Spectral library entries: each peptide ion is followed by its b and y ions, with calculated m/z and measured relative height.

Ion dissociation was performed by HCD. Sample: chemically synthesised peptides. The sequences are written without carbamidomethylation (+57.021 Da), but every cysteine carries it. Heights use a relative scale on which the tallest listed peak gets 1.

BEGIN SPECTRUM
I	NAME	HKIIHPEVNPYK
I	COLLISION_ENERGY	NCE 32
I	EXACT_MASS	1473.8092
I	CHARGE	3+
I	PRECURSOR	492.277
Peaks
(147.113, 0.18) y1
(266.161, 0.09) b2
(310.176, 0.05) y2
(315.198, 0.30) b5++
(363.724, 0.02) b6++
(379.245, 0.05) b3
(407.229, 0.16) y3
(423.721, 0.50) y7++
(428.245, 0.14) b7++
(477.780, 0.17) b8++
(521.272, 0.05) y4
(534.801, 1.00) b9++
(583.327, 0.13) b10++
(605.335, 0.05) y10++
(620.340, 0.12) y5
(629.388, 0.26) b5
(664.859, 0.02) b11++
(669.382, 0.09) y11++
(749.383, 0.13) y6
(846.436, 0.32) y7
(983.495, 0.02) y8
(1068.595, 0.05) b9
END SPECTRUM

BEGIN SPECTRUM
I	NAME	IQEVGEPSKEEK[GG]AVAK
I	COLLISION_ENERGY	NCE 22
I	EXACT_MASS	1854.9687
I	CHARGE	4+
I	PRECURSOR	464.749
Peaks
(147.113, 0.01) y1
(218.150, 0.02) y2
(242.150, 0.07) b2
(317.218, 0.01) y3
(371.193, 0.06) b3
(388.255, 0.02) y4
(400.891, 0.53) y10+++
(470.261, 0.09) b4
(495.935, 0.01) y13+++
(508.790, 0.02) y8++
(527.282, 0.16) b5
(538.949, 0.01) y14+++
(552.306, 0.07) y9++
(581.635, 0.05) y15+++
(600.833, 1.00) y10++
(656.325, 0.07) b6
(665.354, 0.02) y11++
(693.865, 0.05) y12++
END SPECTRUM

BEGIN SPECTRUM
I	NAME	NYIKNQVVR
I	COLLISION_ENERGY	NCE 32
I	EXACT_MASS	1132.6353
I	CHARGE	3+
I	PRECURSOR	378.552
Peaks
(175.119, 0.51) y1
(274.187, 1.00) y2
(278.114, 0.04) b2
(372.230, 0.38) y6++
(373.256, 0.29) y3
(391.198, 0.06) b3
(428.772, 0.07) y7++
(501.314, 0.17) y4
(519.293, 0.01) b4
(615.357, 0.67) y5
(743.452, 0.17) y6
END SPECTRUM

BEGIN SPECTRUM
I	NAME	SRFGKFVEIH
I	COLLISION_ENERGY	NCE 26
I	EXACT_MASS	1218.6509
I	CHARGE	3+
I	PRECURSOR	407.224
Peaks
(156.077, 0.92) y1
(244.140, 0.14) b2
(269.161, 0.41) y2
(288.666, 0.14) b5++
(322.674, 0.32) y5++
(362.200, 0.61) b6++
(386.721, 0.04) y6++
(391.209, 0.05) b3
(398.203, 0.47) y3
(411.735, 0.18) b7++
(415.232, 0.02) y7++
(448.230, 0.54) b4
(476.256, 0.12) b8++
(488.766, 0.08) y8++
(497.272, 0.86) y4
(532.798, 0.12) b9++
(576.325, 1.00) b5
(644.340, 0.40) y5
(723.394, 0.10) b6
(822.462, 0.02) b7
(951.505, 0.04) b8
END SPECTRUM